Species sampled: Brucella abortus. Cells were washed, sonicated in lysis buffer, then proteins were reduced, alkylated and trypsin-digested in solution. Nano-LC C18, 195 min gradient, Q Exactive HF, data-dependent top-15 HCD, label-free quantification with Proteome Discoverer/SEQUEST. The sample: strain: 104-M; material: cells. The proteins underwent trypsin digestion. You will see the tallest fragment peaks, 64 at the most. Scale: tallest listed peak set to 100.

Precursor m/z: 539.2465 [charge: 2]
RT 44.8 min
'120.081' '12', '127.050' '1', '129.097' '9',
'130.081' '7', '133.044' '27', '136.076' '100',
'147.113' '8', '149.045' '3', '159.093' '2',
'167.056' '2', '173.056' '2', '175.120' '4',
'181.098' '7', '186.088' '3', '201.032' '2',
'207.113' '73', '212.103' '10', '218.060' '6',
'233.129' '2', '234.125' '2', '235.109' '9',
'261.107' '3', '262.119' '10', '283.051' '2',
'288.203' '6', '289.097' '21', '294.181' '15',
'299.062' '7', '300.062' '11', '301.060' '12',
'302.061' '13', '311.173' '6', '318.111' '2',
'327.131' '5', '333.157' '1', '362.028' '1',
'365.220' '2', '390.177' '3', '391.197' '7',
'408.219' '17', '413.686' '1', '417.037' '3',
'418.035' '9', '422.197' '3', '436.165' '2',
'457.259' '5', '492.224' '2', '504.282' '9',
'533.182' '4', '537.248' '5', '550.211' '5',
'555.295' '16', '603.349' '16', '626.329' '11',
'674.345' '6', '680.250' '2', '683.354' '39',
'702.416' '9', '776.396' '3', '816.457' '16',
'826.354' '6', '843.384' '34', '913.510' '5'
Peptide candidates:
1. AYC[Carbamidomethyl]GAFNFK 99%
Modified residues: carbamidomethylation on C3
Chemical formula: C50H68N12O13S
Calculated mass: 1076.4750 Da
Error: +3.2 ppm
Matched intensity: 63%
Bonds covered: 6 of 8
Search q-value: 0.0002
Protein: Energy-dependent translational throttle protein EttA (ettA, Q57C54)
Species: Brucella abortus
Order taken from the database: A1-Y2, F6-N7
Peaks accounted for:
136.076: imm(Y)
207.113: a2
683.354: y6
843.384: y7
133.044: imm(C(cam))
289.097: int(C[Carbamidomethyl]GA)
555.295: y4
294.181: y2
120.081: imm(F)
626.329: y5
262.119: int(FN)
235.109: b2
147.113: y1
391.197: y3-NH3
826.354: y7-NH3
218.060: int(C[Carbamidomethyl]G)
390.177: int(GAFN)
422.197: y7^2
436.165: int(C[Carbamidomethyl]GAF)
234.125: int(FN-CO)
413.686: y7-NH3^2
333.157: int(AFN)
Further peaks fit a co-eluting peptide: YPNVVSEIR (2+, m/z 538.79): y1 175.120, y2 288.203, y4 504.282, y5 603.349, y6 702.416, y7 816.457, y8 913.510